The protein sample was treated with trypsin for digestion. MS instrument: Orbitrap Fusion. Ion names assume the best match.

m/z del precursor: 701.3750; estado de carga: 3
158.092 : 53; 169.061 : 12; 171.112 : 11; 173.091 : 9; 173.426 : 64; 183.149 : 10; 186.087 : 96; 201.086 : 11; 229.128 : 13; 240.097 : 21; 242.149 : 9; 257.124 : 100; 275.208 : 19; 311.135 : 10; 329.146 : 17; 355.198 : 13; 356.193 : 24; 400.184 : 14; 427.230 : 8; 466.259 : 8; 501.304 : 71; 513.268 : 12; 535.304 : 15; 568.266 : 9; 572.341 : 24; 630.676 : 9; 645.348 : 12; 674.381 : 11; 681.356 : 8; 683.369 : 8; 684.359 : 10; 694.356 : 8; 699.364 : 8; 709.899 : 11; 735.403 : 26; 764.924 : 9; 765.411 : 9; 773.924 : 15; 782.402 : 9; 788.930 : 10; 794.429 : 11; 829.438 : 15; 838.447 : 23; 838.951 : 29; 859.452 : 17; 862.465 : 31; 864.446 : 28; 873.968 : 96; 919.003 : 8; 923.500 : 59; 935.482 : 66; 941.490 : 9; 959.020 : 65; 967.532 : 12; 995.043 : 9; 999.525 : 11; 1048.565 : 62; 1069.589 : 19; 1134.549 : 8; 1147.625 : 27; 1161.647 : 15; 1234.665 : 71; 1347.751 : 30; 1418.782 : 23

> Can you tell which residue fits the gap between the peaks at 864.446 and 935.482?
gap=71.036; residue=alanine (A); residue mass=71.037

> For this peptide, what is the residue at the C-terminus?
Lysine, i.e. K.

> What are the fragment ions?
257.124 b3 | 186.087 b2 | 873.968 y16^2+ | 1234.665 y11 | 501.304 y4 | 935.482 y8 | 959.020 y18^2+ | 1048.565 y9 | 923.500 y17^2+ | 158.092 a2 | 1347.751 y12 | 838.951 y15^2+ M+1 | 864.446 y7 | 1147.625 y10 | 735.403 y6 | 572.341 y5 | 356.193 b4 | 838.447 y15^2+ | 1418.782 y13 | 240.097 b3-NH3 | 275.208 y2 | 329.146 AEQ internal | 773.924 y14^2+ | 829.438 y15-H2O^2+ | 400.184 AEQA internal | 355.198 PEK internal | 229.128 a3 | 169.061 b2-NH3 | 709.899 y13^2+ | 201.086 AE internal | 171.112 AV internal | 674.381 y12^2+ | 311.135 AEQ-H2O internal | 764.924 y14-H2O^2+ | 173.091 AE-CO internal | 765.411 y14-NH3^2+ | 242.149 y4-H2O^2+ | 427.230 b5

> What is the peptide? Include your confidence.
NAAVAEQALSVLAEYAPEKK, 99%

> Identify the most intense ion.
What appears at m/z 257.124 is b3, namely the first 3 residues (NAA), charge 1+.

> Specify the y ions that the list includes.
y2, y4, y5, y6, y7, y8, y9, y10, y11, y12, y13, y14, y15, y16, y17 and y18.

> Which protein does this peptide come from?
Putative V-type sodium ATPase, I subunit (CLOSTASPAR_06224, C0DAC1, [Clostridium] asparagiforme), residues 53 to 72.